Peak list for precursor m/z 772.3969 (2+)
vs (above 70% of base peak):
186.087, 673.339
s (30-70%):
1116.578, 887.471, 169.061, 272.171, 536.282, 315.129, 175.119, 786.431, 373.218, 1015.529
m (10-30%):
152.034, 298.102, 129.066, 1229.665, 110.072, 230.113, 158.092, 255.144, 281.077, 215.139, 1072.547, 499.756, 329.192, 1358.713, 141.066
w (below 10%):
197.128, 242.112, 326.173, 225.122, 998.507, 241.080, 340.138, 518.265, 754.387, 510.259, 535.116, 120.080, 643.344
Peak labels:
mz,ion
110.072,immonium H
158.092,a2
169.061,b2-NH3
175.119,y1
186.087,b2
197.128,internal LT-H2O
215.139,internal LT
230.113,internal TQ
255.144,y2-NH3
272.171,y2
298.102,b3-NH3
315.129,b3
373.218,y3
499.756,y8-NH3^2+
536.282,y4
673.339,y5
786.431,y6
887.471,y7
998.507,y8-NH3
1015.529,y8
1116.578,y9
1229.665,y10
1358.713,y11
Best match: GQELTQTIHYTPR (confident, 99%)
PTMs: none
Calculated mass: 1542.7791 Da
Precursor mass error: +0.1 ppm
Intensity explained: 83%
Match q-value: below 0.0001
From protein: Negative regulator of genetic competence ClpC/MecB (clpC, A0A0B6AUG9)
Protein's organism: Priestia megaterium
Order not shown by the fragments: G1-Q2

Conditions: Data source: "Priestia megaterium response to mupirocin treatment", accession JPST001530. Source organism: Priestia megaterium NBRC 15308 = ATCC 14581. Recorded for this sample: strain: NBRC 15308 (ATCC 14581). Proteins were digested with trypsin. Analysis was carried out on Q Exactive.